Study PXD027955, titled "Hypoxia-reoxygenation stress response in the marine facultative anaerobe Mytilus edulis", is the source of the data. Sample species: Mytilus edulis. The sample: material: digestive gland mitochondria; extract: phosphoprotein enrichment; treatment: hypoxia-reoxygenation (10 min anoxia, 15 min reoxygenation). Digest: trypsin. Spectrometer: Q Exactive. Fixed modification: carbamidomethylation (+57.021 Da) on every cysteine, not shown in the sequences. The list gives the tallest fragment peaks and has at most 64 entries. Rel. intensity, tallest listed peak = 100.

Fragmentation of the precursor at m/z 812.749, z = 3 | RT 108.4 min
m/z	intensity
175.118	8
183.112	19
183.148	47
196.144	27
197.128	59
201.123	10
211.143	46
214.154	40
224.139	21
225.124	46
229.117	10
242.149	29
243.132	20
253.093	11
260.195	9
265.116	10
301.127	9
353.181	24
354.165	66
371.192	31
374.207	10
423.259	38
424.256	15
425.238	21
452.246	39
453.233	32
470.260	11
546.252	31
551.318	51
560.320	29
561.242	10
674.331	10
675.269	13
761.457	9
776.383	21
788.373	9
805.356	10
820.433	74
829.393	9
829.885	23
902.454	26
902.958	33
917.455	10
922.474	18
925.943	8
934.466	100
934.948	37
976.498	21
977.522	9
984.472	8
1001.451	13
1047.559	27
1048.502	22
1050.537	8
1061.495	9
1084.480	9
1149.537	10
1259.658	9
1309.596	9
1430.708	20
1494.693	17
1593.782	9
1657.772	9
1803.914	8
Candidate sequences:
1. QLEVVPLYGDM(+15.99)QINPYHYIK (prob. 0.99)
PTMs: oxidation on M11 | Elemental formula: C113H170N26O32S | Intensity explained: 71% | Backbone bonds with an ion: 11 of 19 | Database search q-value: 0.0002 | Source protein: CYFIP (MEDL_13095, A0A8S3QUP6) | Order taken from the database: Q1-L2, V5-L7, G9-Q12, P15-Y16, I19-K20
Peaks accounted for: 183.148 int PL-CO, 197.128 int VP, 201.123 int EV-CO, 211.143 int PL, 214.154 a2+, 224.139 b2-H2O+, 225.124 b2-NH3+, 229.117 int EV, 242.149 b2+, 243.132 int LE, 260.195 y2+, 301.127 int YH, 353.181 b3-H2O+, 354.165 b3-NH3+, 371.192 b3+, 374.207 int PLY, 423.259 y3+, 425.238 int EVVP, 452.246 b4-H2O+, 453.233 b4-NH3+, 470.260 b4+, 546.252 int PLYGD, 551.318 b5-H2O+, 560.320 y4+, 561.242 int PYHY, 674.331 int PYHYI, 761.457 b7-H2O+, 820.433 y6+, 829.393 y13++, 917.455 y7-NH3+, 925.943 y15-NH3++, 934.466 y7+, 1047.559 y8+, 1430.708 y12-CH4SO+, 1494.693 y12+, 1657.772 y13+, 1803.914 y15-CH4SO+